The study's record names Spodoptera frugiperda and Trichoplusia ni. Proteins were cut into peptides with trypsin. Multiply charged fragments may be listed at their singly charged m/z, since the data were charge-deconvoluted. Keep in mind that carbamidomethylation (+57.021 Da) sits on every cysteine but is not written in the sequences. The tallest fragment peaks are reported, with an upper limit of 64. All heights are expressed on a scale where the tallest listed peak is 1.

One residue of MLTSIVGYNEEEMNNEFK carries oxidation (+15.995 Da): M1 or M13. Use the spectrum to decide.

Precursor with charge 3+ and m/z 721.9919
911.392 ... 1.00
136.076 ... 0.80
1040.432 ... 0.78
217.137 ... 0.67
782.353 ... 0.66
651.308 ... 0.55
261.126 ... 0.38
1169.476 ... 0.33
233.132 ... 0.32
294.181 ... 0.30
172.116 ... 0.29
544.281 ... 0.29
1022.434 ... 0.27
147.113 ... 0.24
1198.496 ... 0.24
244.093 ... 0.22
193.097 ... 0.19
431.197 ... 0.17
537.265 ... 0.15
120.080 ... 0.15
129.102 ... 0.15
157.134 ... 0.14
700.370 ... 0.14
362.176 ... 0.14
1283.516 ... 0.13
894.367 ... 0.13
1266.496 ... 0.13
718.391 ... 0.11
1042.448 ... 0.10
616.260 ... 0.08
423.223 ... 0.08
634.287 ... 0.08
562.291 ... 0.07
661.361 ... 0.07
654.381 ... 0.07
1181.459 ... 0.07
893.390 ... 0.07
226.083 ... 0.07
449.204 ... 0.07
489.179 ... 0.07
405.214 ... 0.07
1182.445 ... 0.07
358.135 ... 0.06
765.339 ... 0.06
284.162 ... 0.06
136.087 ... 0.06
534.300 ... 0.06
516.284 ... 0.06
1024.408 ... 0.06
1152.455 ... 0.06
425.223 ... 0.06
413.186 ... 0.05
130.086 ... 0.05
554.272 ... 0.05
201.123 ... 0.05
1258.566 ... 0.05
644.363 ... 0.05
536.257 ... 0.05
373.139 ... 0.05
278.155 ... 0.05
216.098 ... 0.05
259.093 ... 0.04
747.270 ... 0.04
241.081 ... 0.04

A fit to y6+ at 782.353, y7+ at 911.392 and y8+ at 1040.432 is obtained with M1 and not with M13. The residue carrying it is M1: M[+15.9949]LTSIVGYNEEEMNNEFK.

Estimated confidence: 99%
Fragment annotation: imm F 120.080, y1-H2O+ 129.102, y1-NH3+ 130.086, imm Y 136.076, y1+ 147.113, int SI 201.123, int NE-CO 216.098, int NE-H2O 226.083, a2+ 233.132, int EE-H2O 241.081, int NE 244.093, int EE 259.093, b2+ 261.126, y2+ 294.181, int NNE 358.135, b3+ 362.176, y3-H2O+ 405.214, y3+ 423.223, b4-H2O+ 431.197, b4+ 449.204, int EMNN 489.179, y4+ 537.265, b5-H2O+ 544.281, b5+ 562.291, y5-NH3+ 634.287, y5+ 651.308, b7-CH4SO+ 654.381, b6+ 661.361, b7-H2O+ 700.370, y6+ 782.353, y7-H2O+ 893.390, y7-NH3+ 894.367, y7+ 911.392, y8-H2O+ 1022.434, y8+ 1040.432, y9-NH3+ 1152.455, y9+ 1169.476, y10-NH3+ 1266.496, y10+ 1283.516